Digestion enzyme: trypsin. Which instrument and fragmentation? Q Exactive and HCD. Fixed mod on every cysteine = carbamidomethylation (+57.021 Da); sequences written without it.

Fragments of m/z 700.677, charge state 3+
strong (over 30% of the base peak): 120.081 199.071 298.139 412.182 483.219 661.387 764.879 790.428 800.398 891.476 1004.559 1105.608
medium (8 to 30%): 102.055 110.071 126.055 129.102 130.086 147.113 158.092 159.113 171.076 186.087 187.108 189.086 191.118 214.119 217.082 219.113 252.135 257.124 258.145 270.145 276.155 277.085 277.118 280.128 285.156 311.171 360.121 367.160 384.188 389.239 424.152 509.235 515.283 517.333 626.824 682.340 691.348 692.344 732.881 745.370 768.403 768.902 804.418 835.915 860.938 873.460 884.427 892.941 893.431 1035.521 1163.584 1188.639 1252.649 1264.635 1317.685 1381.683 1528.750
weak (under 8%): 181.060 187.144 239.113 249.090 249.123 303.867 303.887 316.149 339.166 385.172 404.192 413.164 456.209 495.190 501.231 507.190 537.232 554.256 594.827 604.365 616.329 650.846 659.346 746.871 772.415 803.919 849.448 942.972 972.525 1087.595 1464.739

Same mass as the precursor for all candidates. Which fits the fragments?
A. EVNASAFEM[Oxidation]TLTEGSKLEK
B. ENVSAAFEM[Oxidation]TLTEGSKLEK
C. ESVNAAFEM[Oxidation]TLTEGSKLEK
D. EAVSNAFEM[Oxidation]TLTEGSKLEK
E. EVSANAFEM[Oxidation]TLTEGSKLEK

C fits best. Totals of matched b and y ions: 18 for A, 19 for B, 22 for C, 18 for D and 20 for E.

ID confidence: confident
Labelled peaks: 102.055 a(1), 120.081 Imm-F, 129.102 y(1)-18, 130.086 y(1)-17, 147.113 y(1), 158.092 NA-28 internal, 159.113 SV-28 internal, 186.087 NA internal, 187.108 SV internal, 189.086 a(2), 191.118 AF-28 internal, 199.071 b(2)-18, 214.119 VN internal, 217.082 b(2), 219.113 AF internal, 249.090 M[Oxidation]T internal, 249.123 FE-28 internal, 257.124 NAA internal, 258.145 y(2)-18, 276.155 y(2), 277.085 EM[Oxidation] internal, 277.118 FE internal, 285.156 VNA internal, 298.139 b(3)-18, 316.149 b(3), 389.239 y(3), 404.192 NAAF internal, 412.182 b(4)-18, 413.164 b(4)-17, 424.152 FEM[Oxidation] internal, 483.219 b(5)-18, 495.190 AFEM[Oxidation] internal, 501.231 b(5), 517.333 y(4), 554.256 b(6)-18, 594.827 y(11)-64(2+), 604.365 y(5), 626.824 y(11)(2+), 659.346 y(12)-64(2+), 661.387 y(6), 682.340 y(12)-18(2+), 691.348 y(12)(2+), 732.881 y(13)-64(2+), 764.879 y(13)(2+), 768.403 y(14)-64(2+), 768.902 y(14)-64(2+) iso1, 772.415 y(7)-18, 790.428 y(7), 800.398 y(14)(2+), 803.919 y(15)-64(2+), 804.418 y(15)-64(2+) iso1, 835.915 y(15)(2+), 860.938 y(16)-64(2+), 873.460 y(8)-18, 884.427 y(16)-17(2+), 891.476 y(8), 892.941 y(16)(2+), 1004.559 y(9), 1087.595 y(10)-18, 1105.608 y(10), 1188.639 y(11)-64, 1252.649 y(11), 1317.685 y(12)-64, 1381.683 y(12), 1528.750 y(13)